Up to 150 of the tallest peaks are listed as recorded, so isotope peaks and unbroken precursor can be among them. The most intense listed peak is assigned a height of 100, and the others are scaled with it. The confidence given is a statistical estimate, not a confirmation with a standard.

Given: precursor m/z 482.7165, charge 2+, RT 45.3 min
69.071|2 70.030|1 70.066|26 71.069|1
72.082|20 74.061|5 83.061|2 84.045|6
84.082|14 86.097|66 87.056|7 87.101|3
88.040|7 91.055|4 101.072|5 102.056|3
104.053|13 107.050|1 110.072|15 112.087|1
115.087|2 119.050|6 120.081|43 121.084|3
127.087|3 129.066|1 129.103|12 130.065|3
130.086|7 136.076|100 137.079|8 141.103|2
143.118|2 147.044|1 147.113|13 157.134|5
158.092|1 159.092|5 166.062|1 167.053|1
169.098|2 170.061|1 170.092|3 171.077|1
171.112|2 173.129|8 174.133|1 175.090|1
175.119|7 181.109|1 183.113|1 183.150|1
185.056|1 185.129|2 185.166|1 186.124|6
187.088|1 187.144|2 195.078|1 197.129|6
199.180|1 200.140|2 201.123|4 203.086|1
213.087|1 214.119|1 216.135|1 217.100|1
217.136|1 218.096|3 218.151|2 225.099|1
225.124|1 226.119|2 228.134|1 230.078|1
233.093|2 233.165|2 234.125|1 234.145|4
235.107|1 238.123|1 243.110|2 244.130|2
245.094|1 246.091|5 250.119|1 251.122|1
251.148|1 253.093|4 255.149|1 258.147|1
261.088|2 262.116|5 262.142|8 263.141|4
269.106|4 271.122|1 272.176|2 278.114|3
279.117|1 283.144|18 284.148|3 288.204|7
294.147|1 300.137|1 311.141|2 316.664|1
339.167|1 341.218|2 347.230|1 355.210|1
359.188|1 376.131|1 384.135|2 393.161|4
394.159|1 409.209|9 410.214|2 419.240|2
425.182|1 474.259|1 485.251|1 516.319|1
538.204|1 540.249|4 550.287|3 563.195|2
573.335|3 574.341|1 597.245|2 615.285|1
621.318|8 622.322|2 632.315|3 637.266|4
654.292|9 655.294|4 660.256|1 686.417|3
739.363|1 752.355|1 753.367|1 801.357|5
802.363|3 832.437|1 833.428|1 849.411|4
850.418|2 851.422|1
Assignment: YFNMFDK, 99%
Modified residues: none
Chemical formula: C46H61N9O12S
Calculated mass: 963.4160 Da
Precursor error: +2.5 ppm
Backbone bonds with an ion: 6 of 6
Neutral mass: 963.418 Da
Explained peaks: 84.082 is Imm-K-NH3 | 87.056 is Imm-N | 88.040 is Imm-D | 104.053 is Imm-M | 120.081 is Imm-F | 121.084 is Imm-F isotope | 129.103 is y1-H2O+ | 130.086 is y1-NH3+ | 136.076 is Imm-Y | 137.079 is Imm-Y isotope | 147.113 is y1+ | 244.130 is y2-H2O+ | 262.116 is y4-NH3++ | 262.142 is y2+ | 283.144 is a2+ | 284.148 is a2+ isotope | 311.141 is b2+ | 393.161 is FNM internal | 409.209 is y3+ | 410.214 is y3+ isotope | 425.182 is b3+ | 540.249 is y4+ | 637.266 is y5-NH3+ | 654.292 is y5+ | 655.294 is y5+ isotope | 801.357 is y6+ | 802.363 is y6+ isotope

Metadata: The peptides result from digestion with trypsin. The technique used to fragment the peptides was HCD.